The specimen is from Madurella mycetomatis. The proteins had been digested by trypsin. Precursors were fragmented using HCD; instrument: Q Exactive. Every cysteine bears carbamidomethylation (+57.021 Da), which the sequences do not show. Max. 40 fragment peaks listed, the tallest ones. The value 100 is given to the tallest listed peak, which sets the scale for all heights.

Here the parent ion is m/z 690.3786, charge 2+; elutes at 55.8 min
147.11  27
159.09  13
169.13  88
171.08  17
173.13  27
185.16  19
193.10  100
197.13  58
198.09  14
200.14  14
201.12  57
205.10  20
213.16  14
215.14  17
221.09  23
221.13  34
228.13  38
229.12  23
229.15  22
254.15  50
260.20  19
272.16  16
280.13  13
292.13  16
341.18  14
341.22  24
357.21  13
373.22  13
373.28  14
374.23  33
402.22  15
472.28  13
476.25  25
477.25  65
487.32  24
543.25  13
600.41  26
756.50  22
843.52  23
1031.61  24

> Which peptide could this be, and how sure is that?
1. GYQSTSGVLNLLK	0.99

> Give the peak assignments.
y1 at 147.11, y2 at 260.20, y3 at 373.28, y4 at 487.32, y5 at 600.41, y7 at 756.50, y8 at 843.52, y10 at 1031.61, b2 at 221.09, a2 at 193.10, int LNL at 341.22, int SGVL at 357.21

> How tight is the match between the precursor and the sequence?
The calculated value is m/z 690.3801, and the resulting error is -2.2 ppm.

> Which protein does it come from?
Aminopeptidase (MMYC01_204192, A0A175W353), residues 593 to 605.

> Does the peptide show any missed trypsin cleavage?
Zero.

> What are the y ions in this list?
y1, y2, y3, y4, y5, y7, y8 and y10.